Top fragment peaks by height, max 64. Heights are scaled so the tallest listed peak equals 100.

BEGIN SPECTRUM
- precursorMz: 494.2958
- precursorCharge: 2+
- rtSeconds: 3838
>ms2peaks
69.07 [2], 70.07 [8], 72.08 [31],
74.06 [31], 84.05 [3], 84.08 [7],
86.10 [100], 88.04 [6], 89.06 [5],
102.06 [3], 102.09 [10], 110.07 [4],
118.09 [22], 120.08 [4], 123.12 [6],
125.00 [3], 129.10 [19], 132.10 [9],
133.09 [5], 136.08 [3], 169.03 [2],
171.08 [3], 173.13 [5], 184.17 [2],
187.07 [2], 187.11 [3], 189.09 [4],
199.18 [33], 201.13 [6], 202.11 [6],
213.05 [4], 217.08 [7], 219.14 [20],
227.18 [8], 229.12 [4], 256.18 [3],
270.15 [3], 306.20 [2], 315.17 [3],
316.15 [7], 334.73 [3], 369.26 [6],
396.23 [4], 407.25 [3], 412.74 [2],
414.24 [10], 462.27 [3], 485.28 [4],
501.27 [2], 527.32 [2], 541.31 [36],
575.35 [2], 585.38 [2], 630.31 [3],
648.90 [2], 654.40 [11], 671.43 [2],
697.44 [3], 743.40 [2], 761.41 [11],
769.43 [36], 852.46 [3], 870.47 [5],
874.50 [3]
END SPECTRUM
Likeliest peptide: LLNSLLDTV (confidence 70%) / LLDAIKSEV (confidence 20%)
What each peak is, assuming the first: y(1) 118.09; y(2) 219.14; y(7) 761.41; y(8) 874.50; b(2) 227.18; y(2)-H2O 201.13; y(3)-H2O 316.15; y(7)-H2O 743.40; a(2) 199.18; int. DT-CO 189.09; int. DT 217.08; int. LD 229.12; int. LNS 315.17; imm. V 72.08; imm. T 74.06; imm. L/I 86.10; imm. D 88.04

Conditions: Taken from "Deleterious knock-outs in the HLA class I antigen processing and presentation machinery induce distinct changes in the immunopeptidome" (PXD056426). The biological material was derived from Homo sapiens. Conditions of this sample: strain: HAP1; material: cultured cells; extract: HLA class I immunopeptides (W6/32 immunoprecipitation). Keep in mind that nobody digested this sample with a protease before measuring it. Tandem mass spectra were obtained on Q Exactive HF by means of HCD fragmentation.